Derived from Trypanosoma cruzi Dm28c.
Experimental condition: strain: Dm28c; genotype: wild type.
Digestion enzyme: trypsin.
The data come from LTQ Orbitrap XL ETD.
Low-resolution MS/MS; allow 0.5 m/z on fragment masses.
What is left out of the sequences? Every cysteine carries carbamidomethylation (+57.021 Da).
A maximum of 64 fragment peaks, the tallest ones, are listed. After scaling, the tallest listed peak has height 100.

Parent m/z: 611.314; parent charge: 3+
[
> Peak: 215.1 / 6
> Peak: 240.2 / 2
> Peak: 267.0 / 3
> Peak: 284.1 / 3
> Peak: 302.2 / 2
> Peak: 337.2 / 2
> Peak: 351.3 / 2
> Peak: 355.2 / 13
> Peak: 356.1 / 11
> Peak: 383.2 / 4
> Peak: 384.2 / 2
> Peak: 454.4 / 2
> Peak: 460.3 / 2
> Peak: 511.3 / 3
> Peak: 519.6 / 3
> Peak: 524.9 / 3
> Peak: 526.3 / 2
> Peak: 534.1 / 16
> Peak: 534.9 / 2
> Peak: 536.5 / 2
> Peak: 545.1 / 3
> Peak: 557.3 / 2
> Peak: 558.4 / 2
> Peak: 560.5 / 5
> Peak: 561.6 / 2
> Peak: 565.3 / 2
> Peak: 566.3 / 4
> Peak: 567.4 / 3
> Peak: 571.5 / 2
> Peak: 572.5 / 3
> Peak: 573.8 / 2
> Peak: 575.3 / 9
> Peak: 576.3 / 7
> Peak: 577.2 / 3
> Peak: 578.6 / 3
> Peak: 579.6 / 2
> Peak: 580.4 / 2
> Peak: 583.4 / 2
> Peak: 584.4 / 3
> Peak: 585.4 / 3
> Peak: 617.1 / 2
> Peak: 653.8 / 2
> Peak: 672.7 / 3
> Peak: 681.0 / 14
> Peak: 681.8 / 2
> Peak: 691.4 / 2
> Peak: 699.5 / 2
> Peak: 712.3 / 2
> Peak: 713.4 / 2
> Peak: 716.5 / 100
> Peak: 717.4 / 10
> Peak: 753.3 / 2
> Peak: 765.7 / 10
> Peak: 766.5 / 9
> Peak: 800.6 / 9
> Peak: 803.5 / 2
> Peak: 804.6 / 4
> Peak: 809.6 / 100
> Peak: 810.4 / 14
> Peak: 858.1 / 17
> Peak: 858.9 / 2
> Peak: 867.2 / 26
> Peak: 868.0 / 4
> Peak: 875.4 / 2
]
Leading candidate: VDSVAQLAEVEASEKEK - confident
PTMs: none
Explained intensity: 60%
Cleavages seen: 8 of 16
Protein match: CCT-beta (TCDM_04540, V5BL37)
Protein's organism: Trypanosoma cruzi
Neutral mass: 1830.920 Da
Stretches of unproven order: Q6-L7, E9-E11, A12-K17
Peak identities: 809.6 y15^2 | 716.5 y13^2 | 867.2 y16^2 | 858.1 y16-18^2 | 681.0 y12^2 | 765.7 y14^2 | 800.6 y15-18^2 | 215.1 b2 | 560.5 y10^2 | 284.1 b3-18 | 524.9 y9^2 | 691.4 y6